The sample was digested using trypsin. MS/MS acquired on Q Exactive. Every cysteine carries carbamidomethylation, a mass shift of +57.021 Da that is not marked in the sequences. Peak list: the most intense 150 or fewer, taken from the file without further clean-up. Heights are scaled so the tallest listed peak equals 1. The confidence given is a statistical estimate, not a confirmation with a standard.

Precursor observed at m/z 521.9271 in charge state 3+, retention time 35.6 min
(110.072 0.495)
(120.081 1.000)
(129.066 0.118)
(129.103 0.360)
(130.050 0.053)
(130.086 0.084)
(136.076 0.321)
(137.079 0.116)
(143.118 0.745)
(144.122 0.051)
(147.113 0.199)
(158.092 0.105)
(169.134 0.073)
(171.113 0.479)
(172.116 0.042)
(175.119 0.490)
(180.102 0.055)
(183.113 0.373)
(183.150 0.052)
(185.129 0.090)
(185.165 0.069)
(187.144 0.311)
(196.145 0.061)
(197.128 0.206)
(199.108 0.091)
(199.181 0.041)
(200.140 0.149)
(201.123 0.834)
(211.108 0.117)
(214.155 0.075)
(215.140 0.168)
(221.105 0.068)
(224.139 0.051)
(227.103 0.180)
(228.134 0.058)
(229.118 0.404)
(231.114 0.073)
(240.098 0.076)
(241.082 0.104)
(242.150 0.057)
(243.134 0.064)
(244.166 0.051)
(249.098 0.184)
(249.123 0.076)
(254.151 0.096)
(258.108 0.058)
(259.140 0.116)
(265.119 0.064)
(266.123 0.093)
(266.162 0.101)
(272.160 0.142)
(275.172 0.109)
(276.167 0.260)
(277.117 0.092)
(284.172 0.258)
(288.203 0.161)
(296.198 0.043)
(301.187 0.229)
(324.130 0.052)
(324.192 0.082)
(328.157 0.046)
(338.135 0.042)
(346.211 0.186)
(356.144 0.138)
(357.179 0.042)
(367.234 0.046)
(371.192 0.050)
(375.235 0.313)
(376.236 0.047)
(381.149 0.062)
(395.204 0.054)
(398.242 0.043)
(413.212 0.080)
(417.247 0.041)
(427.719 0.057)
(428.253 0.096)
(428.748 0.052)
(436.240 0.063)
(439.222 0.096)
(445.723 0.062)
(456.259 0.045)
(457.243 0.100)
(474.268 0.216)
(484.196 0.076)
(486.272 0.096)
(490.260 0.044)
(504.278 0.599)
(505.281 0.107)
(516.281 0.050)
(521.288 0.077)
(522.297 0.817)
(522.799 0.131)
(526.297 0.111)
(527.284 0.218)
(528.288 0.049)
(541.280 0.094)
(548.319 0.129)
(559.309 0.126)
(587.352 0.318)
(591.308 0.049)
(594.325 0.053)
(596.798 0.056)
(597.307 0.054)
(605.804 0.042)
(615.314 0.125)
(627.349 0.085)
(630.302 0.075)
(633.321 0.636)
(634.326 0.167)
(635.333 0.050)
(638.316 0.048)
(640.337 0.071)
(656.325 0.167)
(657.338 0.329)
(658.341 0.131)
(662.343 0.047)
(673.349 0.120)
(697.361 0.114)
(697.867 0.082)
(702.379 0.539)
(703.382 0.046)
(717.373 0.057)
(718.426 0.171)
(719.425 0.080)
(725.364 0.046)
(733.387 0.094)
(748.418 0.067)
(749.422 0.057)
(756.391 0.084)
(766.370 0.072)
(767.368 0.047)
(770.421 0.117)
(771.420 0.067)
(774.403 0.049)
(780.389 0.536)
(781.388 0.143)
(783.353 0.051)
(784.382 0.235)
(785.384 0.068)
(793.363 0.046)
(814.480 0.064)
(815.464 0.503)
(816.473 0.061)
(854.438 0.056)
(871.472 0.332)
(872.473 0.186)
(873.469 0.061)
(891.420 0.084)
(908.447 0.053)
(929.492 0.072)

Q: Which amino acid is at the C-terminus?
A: R, arginine.

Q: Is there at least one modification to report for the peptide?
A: Negative.

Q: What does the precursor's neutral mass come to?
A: The neutral mass is 1562.759 Da, from (m/z − 1.00728) × 3.

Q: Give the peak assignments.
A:
F immonium: 120.08
y(5): 633.32
y(4): 504.28
y(6): 780.39
y(1): 175.12
b(2)-NH3: 183.11
y(3): 375.24
y(2): 276.17
b(7): 784.38
b(3): 301.19
b(5): 527.28
b(6): 656.33
y(5) 13C: 634.33
b(2): 200.14
y(6) 13C: 781.39
internal-PEE: 356.14
y(5)-H2O: 615.31
y(2)-NH3: 259.14
y(4) 13C: 505.28
y(1)-NH3: 158.09
y(4)-H2O: 486.27
y(7)-NH3: 891.42
a(7): 756.39
b(7)-H2O: 766.37
b(7) 13C: 785.38
y(7)-H2O++: 445.72
y(7): 908.45
y(5) 13C2: 635.33
b(5) 13C: 528.29
b(6)-H2O: 638.32
y(3) 13C: 376.24
b(7)-H2O 13C: 767.37
b(4): 398.24
internal-PEE-H2O: 338.14

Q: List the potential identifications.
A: KATPEEQFEEVTR
Match confidence: very high
Likely also present: EVLDIQAGAK [z=2] - y(1) 147.11, b(2) 229.12, y(3) 275.17, y(4) 346.21, y(5) 474.27, y(6) 587.35, y(7) 702.38, y(8) 815.46